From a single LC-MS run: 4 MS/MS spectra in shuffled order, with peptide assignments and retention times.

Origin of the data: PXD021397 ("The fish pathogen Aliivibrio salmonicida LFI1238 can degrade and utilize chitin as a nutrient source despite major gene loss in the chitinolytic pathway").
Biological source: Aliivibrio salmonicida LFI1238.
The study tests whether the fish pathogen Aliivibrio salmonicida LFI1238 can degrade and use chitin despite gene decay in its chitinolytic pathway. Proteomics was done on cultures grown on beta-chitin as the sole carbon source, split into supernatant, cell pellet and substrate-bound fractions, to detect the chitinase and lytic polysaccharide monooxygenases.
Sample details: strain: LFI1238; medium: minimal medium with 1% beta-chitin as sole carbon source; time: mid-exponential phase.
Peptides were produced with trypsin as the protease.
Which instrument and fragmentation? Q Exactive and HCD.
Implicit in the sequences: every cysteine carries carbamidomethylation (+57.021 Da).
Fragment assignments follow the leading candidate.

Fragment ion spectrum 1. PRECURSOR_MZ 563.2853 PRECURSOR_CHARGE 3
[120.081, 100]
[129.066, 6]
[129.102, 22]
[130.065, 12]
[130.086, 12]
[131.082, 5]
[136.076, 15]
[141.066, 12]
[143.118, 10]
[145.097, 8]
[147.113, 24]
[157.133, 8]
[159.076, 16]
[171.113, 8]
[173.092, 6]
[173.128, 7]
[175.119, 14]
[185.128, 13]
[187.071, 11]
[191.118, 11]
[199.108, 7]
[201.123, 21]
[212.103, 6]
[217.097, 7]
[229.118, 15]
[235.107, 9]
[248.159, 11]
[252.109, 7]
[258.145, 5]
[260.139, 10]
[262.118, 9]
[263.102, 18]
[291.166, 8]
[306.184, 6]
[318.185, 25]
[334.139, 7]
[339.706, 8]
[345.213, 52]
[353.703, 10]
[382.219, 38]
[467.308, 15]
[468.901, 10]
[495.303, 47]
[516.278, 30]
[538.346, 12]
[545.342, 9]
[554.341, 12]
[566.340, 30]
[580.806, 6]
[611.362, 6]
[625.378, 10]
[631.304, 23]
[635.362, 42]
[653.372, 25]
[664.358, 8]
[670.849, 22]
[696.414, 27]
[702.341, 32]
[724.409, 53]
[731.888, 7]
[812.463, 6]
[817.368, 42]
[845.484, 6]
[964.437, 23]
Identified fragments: 147.11 = y1 +K, 248.16 = y2 +T, 345.21 = y3 +P, 516.28 = y5 +GN, 631.30 = y6 +D, 702.34 = y7 +A, 817.37 = y8 +D, 964.44 = y9 +F, 382.22 = b4, 495.30 = b5 +I, 566.34 = b6 +A, 653.37 = b7 +S, 724.41 = b8 +A, 129.10 = y1-H2O, 130.09 = y1-NH3, 635.36 = b7-H2O, 318.19 = b7-H2O^2, 353.70 = b8-H2O^2, 467.31 = a5, 538.35 = a6, 625.38 = a7, 696.41 = a8, 131.08 = int(AS-CO), 141.07 = int(AS-H2O), 157.13 = int(AI-CO), 159.08 = int(AS), 171.11 = int(PT-CO), 185.13 = int(AI), 187.07 = int(DA), 199.11 = int(PT), 212.10 = int(NP), 235.11 = int(FD-CO), 263.10 = int(FD), 334.14 = int(AFD), 120.08 = Imm-F
Possible identities:
#1 RGPAIASAFDADGNPTK 0.99
RT: 21.9 min

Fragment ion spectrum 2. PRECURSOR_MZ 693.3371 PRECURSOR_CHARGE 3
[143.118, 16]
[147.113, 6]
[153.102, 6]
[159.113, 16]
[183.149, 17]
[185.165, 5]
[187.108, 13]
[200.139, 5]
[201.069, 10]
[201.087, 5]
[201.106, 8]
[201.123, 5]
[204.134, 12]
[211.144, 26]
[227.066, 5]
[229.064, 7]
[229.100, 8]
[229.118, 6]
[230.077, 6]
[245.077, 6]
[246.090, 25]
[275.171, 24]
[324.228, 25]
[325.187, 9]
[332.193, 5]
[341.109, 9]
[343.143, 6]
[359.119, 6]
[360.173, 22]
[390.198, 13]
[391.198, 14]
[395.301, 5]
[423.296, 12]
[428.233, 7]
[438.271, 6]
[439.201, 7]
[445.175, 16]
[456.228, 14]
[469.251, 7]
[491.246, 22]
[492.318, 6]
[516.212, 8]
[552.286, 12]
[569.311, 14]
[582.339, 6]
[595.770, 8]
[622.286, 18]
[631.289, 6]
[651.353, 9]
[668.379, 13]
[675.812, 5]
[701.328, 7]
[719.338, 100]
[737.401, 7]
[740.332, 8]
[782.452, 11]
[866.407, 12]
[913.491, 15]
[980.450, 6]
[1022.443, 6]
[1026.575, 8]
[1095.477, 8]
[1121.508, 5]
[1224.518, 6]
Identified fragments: 147.11 = y1 +K, 204.13 = y2 +G, 275.17 = y3 +A, 390.20 = y4 +D, 491.25 = y5 +T, 622.29 = y6 +M, 719.34 = y7 +P, 360.17 = y7^2, 866.41 = y8 +F, 980.45 = y9 +N, 1095.48 = y10 +D, 1224.52 = y11 +E, 246.09 = b2 +MN, 343.14 = b3 +P, 456.23 = b4 +L, 569.31 = b5 +L, 668.38 = b6 +V, 187.11 = y2-NH3, 701.33 = y7-H2O, 229.06 = b2-NH3, 439.20 = b4-NH3, 552.29 = b5-NH3, 651.35 = b6-NH3, 737.40 = b7-H2O, 428.23 = a4, 183.15 = int(PL-CO), 201.11 = int(PM-CO), 201.12 = int(VE-CO), 211.14 = int(PL), 227.07 = int(ED-H2O), 229.10 = int(PM), 229.12 = int(VE), 230.08 = int(DN), 245.08 = int(ED), 324.23 = int(PLL), 325.19 = int(NPL), 341.11 = int(EDN-H2O), 359.12 = int(EDN), 423.30 = int(PLLV), 438.27 = int(NPLL), 445.18 = int(PMTD), 516.21 = int(PMTDA)
Possible identities:
#1 MNPLLVSVEDNFPMTDAGK 0.99
RT: 54.5 min

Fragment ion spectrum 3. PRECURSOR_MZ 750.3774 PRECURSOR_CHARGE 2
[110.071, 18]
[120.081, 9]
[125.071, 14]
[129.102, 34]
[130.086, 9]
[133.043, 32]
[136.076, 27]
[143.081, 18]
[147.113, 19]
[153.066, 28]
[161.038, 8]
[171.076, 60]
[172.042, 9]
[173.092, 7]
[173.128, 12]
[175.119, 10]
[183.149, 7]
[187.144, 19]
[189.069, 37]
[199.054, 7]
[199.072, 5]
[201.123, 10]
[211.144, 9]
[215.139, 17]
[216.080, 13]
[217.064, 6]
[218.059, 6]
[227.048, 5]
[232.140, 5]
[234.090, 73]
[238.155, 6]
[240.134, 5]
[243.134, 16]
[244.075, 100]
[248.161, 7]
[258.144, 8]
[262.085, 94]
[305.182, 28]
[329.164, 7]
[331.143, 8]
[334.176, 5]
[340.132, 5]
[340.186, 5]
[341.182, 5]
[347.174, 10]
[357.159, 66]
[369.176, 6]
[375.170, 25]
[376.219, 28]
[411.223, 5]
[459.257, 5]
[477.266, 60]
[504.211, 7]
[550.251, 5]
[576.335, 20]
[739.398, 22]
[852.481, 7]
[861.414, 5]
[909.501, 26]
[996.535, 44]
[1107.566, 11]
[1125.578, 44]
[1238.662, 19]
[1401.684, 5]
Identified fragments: 147.11 = y1 +K, 248.16 = y2 +T, 305.18 = y3 +G, 376.22 = y4 +A, 477.27 = y5 +T, 576.34 = y6 +V, 739.40 = y7 +Y, 852.48 = y8 +L, 909.50 = y9 +G, 996.54 = y10 +S, 1125.58 = y11 +E, 1238.66 = y12 +I, 262.09 = b2 +CT, 375.17 = b3 +I, 504.21 = b4 +E, 129.10 = y1-H2O, 130.09 = y1-NH3, 459.26 = y5-H2O, 1107.57 = y11-H2O, 244.08 = b2-H2O, 357.16 = b3-H2O, 133.04 = a1, 234.09 = a2, 347.17 = a3, 173.09 = int(TA), 173.13 = int(VT-CO), 187.14 = int(TI-CO), 201.12 = int(VT), 215.14 = int(TI), 240.13 = int(SGL-H2O), 243.13 = int(IE), 258.14 = int(SGL), 334.18 = int(GLY), 136.08 = Imm-Y
Possible identities:
#1 CTIESGLYVTAGTK 0.99
RT: 27.2 min

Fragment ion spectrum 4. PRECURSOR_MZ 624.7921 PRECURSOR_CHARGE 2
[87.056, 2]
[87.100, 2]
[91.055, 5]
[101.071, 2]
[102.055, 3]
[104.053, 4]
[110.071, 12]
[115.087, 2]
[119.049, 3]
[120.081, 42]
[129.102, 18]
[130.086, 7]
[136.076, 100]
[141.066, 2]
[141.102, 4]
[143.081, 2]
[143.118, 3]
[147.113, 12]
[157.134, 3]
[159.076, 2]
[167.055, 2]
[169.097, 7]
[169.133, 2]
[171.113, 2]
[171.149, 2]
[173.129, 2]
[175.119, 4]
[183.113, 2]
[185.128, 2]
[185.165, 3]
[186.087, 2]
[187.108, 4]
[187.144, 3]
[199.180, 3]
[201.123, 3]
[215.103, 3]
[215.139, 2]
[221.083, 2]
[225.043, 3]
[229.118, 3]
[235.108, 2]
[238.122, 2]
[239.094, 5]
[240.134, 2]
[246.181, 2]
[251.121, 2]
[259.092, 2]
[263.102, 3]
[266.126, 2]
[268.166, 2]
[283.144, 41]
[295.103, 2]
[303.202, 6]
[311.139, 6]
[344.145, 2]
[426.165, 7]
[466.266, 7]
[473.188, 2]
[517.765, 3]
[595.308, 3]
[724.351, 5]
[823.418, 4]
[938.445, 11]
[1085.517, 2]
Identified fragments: 147.11 = y1 +K, 246.18 = y2 +V, 303.20 = y3 +G, 466.27 = y4 +Y, 595.31 = y5 +E, 724.35 = y6 +E, 823.42 = y7 +V, 938.45 = y8 +D, 1085.52 = y9 +F, 311.14 = b2 +YF, 426.17 = b3 +D, 129.10 = y1-H2O, 130.09 = y1-NH3, 283.14 = a2, 187.11 = int(DV-CO), 201.12 = int(VE-CO), 215.10 = int(DV), 229.12 = int(VE), 235.11 = int(FD-CO), 259.09 = int(EE), 263.10 = int(FD), 344.15 = int(DVE), 473.19 = int(DVEE), 102.06 = Imm-E, 120.08 = Imm-F, 136.08 = Imm-Y
Possible identities:
#1 YFDVEEYGVK 0.99
RT: 33.3 min